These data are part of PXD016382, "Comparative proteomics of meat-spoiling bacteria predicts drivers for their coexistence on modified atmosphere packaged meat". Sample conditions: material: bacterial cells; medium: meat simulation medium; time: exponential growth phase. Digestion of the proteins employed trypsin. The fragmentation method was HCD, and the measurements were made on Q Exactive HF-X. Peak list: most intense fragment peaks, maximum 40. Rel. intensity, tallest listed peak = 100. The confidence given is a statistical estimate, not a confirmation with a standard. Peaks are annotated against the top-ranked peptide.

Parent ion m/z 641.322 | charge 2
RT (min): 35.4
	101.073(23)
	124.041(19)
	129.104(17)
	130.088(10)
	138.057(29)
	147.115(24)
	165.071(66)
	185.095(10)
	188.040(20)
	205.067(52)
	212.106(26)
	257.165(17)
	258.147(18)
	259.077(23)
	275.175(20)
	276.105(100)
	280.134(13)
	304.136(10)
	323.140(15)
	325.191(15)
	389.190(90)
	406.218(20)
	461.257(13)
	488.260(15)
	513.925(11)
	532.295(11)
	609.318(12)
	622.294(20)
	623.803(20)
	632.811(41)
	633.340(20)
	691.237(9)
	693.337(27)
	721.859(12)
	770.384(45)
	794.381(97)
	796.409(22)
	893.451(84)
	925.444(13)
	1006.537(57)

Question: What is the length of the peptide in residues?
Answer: Length: 11 residues.

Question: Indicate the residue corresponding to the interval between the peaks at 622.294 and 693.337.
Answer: Observed difference: 71.043. Matching residue: alanine (A). Residue mass: 71.037.

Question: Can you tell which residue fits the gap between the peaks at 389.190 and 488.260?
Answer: gap=99.070; residue=valine (V); residue mass=99.068

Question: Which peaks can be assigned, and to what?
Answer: 147.115 y1 | 275.175 y2 | 406.218 y3 | 622.294 y5 | 693.337 y6 | 794.381 y7 | 893.451 y8 | 1006.537 y9 | 276.105 b2 | 389.190 b3 | 488.260 b4 | 129.104 y1-H2O | 130.088 y1-NH3 | 257.165 y2-H2O | 258.147 y2-NH3 | 212.106 b2-CH4SO | 259.077 b2-NH3 | 325.191 b3-CH4SO | 609.318 parent-CH4SO++ | 632.811 parent-NH3++ | 101.073 immonium Q

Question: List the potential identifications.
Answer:
1. M(ox)QLVTASEMQK: confident

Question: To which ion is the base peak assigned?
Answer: m/z 276.105, ion b2, the first 2 residues (MQ), charge 1+.

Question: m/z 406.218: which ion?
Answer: That's y3 at m/z 406.218, in other words the last 3 residues (MQK), charge 1+.

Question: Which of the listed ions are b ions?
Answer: b2, b3 and b4.

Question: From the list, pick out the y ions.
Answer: y1, y2, y3, y5, y6, y7, y8 and y9.